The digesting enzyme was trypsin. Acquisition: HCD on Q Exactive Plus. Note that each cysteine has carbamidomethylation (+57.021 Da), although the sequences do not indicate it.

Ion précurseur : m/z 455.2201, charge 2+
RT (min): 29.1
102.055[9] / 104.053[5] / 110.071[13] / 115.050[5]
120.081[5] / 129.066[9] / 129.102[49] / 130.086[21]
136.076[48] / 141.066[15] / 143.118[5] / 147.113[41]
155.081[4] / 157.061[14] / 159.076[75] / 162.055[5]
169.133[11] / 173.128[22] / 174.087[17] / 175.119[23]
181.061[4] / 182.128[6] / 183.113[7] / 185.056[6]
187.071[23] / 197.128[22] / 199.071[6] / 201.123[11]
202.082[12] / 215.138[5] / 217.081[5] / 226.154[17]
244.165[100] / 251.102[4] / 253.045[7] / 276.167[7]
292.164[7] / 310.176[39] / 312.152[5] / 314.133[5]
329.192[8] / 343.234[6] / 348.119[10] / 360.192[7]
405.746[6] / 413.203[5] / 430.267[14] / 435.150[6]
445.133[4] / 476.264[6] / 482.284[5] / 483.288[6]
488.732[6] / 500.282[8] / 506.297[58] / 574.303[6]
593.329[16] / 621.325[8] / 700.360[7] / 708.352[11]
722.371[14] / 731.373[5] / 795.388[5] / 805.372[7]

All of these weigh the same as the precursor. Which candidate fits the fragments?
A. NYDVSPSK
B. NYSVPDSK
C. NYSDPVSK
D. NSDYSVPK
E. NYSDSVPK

NSDYSVPK, choice D. Tally of matched b and y ions: 2 for A, 2 for B, 3 for C, 8 for D and 5 for E.

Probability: 99%
Matched peaks: 129.102 is y1-H2O; 130.086 is y1-NH3; 136.076 is imm. Y; 147.113 is y1; 174.087 is a2; 185.056 is b2-NH3; 202.082 is b2; 226.154 is y2-H2O; 244.165 is y2; 343.234 is y3; 430.267 is y4; 593.329 is y5; 708.352 is y6; 795.388 is y7